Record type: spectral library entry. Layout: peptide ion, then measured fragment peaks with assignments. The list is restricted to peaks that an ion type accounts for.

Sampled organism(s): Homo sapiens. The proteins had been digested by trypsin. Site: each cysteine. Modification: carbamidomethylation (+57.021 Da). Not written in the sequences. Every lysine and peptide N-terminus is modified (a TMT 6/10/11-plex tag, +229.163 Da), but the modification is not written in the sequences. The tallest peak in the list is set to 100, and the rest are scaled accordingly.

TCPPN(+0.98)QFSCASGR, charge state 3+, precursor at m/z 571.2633
120.081 20 imm. F
133.043 9 imm. C(cam)
158.092 11 y1-NH3+
175.119 13 y1+
230.170 100 whole tag
303.223 18 a1+
331.217 29 b1+
463.254 17 a2+
491.248 35 b2+
637.271 12 y6+
784.341 15 y7+
800.380 17 b5+
856.390 78 p++
912.399 22 y8+
928.441 8 b6+
1027.425 9 y9+
Estimated confidence: 98%